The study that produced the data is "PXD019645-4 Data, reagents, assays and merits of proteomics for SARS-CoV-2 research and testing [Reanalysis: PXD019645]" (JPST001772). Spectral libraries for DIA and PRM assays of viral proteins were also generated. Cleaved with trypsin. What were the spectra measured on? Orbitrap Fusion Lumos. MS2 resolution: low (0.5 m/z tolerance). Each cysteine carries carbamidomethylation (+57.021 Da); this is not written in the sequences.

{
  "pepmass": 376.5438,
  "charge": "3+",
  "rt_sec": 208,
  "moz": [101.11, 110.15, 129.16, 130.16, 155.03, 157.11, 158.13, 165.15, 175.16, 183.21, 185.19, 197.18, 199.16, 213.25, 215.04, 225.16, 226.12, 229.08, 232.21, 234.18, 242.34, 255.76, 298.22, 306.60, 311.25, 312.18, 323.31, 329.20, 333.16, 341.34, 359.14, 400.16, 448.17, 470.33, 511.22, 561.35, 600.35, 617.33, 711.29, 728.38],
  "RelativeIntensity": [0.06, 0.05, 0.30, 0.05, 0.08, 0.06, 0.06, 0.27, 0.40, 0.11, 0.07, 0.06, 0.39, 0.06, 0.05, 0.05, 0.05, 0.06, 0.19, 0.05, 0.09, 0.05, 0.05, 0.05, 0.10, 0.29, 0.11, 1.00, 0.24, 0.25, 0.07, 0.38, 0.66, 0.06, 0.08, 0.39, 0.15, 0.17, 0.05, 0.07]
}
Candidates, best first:
#1 KLVGSDQAPGR: 0.99
Formula: C47H82N16O16 | Theoretical neutral mass: 1126.6095 Da | Precursor error: +0.1 ppm | Intensity explained: 53% | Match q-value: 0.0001 | Precursor neutral mass: 1126.610 Da | Order not shown by the fragments: K1-L2, G4-D6
Fragment annotation:
| m/z | ion |
|---|---|
| 329.20 | y3 |
| 175.16 | y1 |
| 400.16 | y4 |
| 312.18 | y3-NH3 |
| 165.15 | y3 2+ |
| 341.34 | b3 |
| 232.21 | y2 |
| 600.35 | b6 |
| 323.31 | b3-H2O |
| 311.25 | y3-H2O |
| 242.34 | b2 |
| 728.38 | b7 |
| 158.13 | y1-NH3 |
| 157.11 | y1-H2O |
| 101.11 | a1 |
| 234.18 | b5-H2O 2+ |
| 225.16 | b2-NH3 |